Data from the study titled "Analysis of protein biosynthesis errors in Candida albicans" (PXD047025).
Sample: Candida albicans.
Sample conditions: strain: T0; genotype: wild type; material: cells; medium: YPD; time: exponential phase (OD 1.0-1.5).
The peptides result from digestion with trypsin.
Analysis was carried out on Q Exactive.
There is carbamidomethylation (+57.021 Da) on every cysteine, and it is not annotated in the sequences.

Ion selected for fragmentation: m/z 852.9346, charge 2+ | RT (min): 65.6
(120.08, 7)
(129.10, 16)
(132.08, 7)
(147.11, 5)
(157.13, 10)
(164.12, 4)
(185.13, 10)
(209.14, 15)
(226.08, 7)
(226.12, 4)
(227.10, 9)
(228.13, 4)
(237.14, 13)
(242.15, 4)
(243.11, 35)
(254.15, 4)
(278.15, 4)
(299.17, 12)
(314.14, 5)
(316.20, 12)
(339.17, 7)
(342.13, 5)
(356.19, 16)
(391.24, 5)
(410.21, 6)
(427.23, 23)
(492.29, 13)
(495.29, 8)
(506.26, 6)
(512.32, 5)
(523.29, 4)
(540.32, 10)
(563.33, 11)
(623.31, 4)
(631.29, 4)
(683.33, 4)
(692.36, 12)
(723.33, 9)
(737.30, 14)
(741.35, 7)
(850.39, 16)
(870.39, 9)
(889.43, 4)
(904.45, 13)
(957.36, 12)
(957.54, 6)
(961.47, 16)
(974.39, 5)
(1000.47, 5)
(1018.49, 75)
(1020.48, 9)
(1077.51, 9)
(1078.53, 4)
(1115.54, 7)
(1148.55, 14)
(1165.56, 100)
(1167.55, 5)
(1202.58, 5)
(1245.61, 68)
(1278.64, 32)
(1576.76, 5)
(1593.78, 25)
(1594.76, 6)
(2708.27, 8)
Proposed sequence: ALNQLFGGPDEATLMK (99%)
Modified residues: none; Formula: C75H121N19O24S; Monoisotopic mass: 1703.8553 Da; Intensity explained: 56%; Bonds covered: 13 of 15; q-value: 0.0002; Source protein: Hsp70 nucleotide exchange factor FES1 (FES1, Q59NN8); Location: 29-44; Species: Candida albicans; Precursor neutral mass: 1703.855 Da; Order taken from the database: A1-L2, P9-D10
What each peak is:
(120.08, 7) [Imm-F]
(129.10, 16) [y(1)-H2O]
(132.08, 7) [unassigned]
(147.11, 5) [y(1)]
(157.13, 10) [a(2)]
(164.12, 4) [unassigned]
(185.13, 10) [b(2)]
(209.14, 15) [unassigned]
(226.08, 7) [unassigned]
(226.12, 4) [unassigned]
(227.10, 9) [unassigned]
(228.13, 4) [internal LN]
(237.14, 13) [unassigned]
(242.15, 4) [internal QL]
(243.11, 35) [internal NQ]
(254.15, 4) [unassigned]
(278.15, 4) [y(2)]
(299.17, 12) [b(3)]
(314.14, 5) [unassigned]
(316.20, 12) [unassigned]
(339.17, 7) [unassigned]
(342.13, 5) [internal PDE]
(356.19, 16) [internal LNQ]
(391.24, 5) [y(3)]
(410.21, 6) [b(4)-NH3]
(427.23, 23) [b(4)]
(492.29, 13) [y(4)]
(495.29, 8) [unassigned]
(506.26, 6) [unassigned]
(512.32, 5) [a(5)]
(523.29, 4) [b(5)-NH3]
(540.32, 10) [b(5)]
(563.33, 11) [y(5)]
(623.31, 4) [unassigned]
(631.29, 4) [unassigned]
(683.33, 4) [unassigned]
(692.36, 12) [y(6)]
(723.33, 9) [unassigned]
(737.30, 14) [unassigned]
(741.35, 7) [unassigned]
(850.39, 16) [unassigned]
(870.39, 9) [unassigned]
(889.43, 4) [unassigned]
(904.45, 13) [y(8)]
(957.36, 12) [unassigned]
(957.54, 6) [unassigned]
(961.47, 16) [y(9)]
(974.39, 5) [unassigned]
(1000.47, 5) [y(10)-H2O]
(1018.49, 75) [y(10)]
(1020.48, 9) [unassigned]
(1077.51, 9) [unassigned]
(1078.53, 4) [unassigned]
(1115.54, 7) [unassigned]
(1148.55, 14) [unassigned]
(1165.56, 100) [y(11)]
(1167.55, 5) [unassigned]
(1202.58, 5) [unassigned]
(1245.61, 68) [unassigned]
(1278.64, 32) [y(12)]
(1576.76, 5) [unassigned]
(1593.78, 25) [unassigned]
(1594.76, 6) [unassigned]
(2708.27, 8) [unassigned]
Likely also present: HVDDSSSNDKLSALSPELQQEFKDPNHPANLICELCR (5+), giving 237.14 [b(2)] | 850.39 [y(6)] | 957.36 [b(9)] | 1148.55 [y(9)] | 1245.61 [y(10)]